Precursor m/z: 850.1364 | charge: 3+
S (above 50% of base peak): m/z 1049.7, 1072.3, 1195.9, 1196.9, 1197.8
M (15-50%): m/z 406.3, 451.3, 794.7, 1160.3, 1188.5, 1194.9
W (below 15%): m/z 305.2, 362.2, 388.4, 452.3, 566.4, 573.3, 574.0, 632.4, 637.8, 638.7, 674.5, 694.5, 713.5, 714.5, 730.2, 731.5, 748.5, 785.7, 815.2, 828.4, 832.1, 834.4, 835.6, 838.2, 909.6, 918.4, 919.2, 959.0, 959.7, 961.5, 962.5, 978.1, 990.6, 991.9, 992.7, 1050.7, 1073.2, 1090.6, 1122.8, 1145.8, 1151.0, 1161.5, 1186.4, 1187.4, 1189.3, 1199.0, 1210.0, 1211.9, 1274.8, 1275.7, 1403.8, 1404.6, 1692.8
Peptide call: [+304.2071]-TPEVDDEALEK[+304.2071]FDK[+304.2071]
Confidence: 99%
Modifications: a TMTpro tag on the N-terminus, a TMTpro tag on K11 and a TMTpro tag on K14 | Formula: C95[13C]21H185N19[15N]6O37 | Precursor mass error: -0.6 ppm | Bond coverage: 11 of 13 | Protein: Beta-lactoglobulin (LGB, P02754) | Organism: Bos taurus | Order taken from the database: P2-E3
Annotated peaks: [(451.3, "y(1)"), (566.4, "y(2)"), (713.5, "y(3)"), (1145.8, "y(4)"), (573.3, "y(4)²⁺"), (1274.8, "y(5)"), (694.5, "y(6)²⁺"), (730.2, "y(7)²⁺"), (794.7, "y(8)²⁺"), (959.0, "y(11)²⁺"), (1072.3, "y(13)²⁺"), (406.3, "b(1)"), (632.4, "b(3)"), (731.5, "b(4)"), (961.5, "b(6)"), (1090.6, "b(7)"), (637.8, "b(9)²⁺"), (1403.8, "b(10)"), (918.4, "b(11)²⁺"), (991.9, "b(12)²⁺"), (1049.7, "b(13)²⁺"), (828.4, "b(5)-H2O"), (452.3, "y(1) iso1"), (714.5, "y(3) iso1"), (962.5, "b(6) iso1"), (1275.7, "y(5) iso1"), (1404.6, "b(10) iso1")]

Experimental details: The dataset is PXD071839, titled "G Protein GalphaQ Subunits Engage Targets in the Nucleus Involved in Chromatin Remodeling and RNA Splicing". Species of origin: Homo sapiens. The digesting enzyme was trypsin. Measured on Orbitrap Fusion (CID). Expect fragment mass errors of up to 0.5 m/z.